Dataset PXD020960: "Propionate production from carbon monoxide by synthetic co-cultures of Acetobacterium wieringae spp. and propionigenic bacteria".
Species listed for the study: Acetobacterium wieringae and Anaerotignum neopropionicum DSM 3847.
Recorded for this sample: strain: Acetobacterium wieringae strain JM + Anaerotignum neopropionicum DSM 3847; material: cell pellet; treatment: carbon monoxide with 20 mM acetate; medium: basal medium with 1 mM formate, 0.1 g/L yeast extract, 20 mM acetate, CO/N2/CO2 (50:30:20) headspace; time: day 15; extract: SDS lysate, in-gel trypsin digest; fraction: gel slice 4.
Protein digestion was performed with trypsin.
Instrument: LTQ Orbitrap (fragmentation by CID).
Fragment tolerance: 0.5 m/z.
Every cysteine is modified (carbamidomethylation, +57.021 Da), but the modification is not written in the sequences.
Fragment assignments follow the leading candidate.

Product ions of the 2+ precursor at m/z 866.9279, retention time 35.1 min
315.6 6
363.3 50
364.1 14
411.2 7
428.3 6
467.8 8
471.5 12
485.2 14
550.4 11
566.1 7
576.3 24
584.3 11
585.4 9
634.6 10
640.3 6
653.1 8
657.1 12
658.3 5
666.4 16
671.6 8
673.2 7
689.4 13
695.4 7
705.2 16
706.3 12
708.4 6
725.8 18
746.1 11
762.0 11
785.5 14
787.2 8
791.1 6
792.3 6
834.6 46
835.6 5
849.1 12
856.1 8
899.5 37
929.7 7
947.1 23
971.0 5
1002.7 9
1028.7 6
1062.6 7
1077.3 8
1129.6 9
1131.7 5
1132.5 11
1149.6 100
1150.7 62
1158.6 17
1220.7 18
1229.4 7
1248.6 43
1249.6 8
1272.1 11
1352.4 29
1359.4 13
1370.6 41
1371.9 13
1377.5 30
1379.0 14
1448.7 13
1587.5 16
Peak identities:
mz,ion
363.3,y3
364.1,y3 iso1
485.2,b4
576.3,y5
584.3,b5
689.4,y12(2+)
705.2,y6
746.1,y13(2+)
834.6,y7
835.6,y7 iso1
899.5,b8
1028.7,b9
1062.6,y9
1129.6,a10
1132.5,y10-NH3
1149.6,y10
1150.7,y10 iso1
1248.6,y11
1249.6,y11 iso1
1370.6,b12
1377.5,y12
Leading candidate: EIIEVSDLEENVSEK
Confidence: high, 99%
Mods: none
Chemical formula: C73H121N17O31
Backbone bonds with an ion: 9 of 14
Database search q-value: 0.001
Neutral mass: 1731.841 Da
Order not shown by the fragments: E1-I2, D7-L8, N11-V12, S13-K15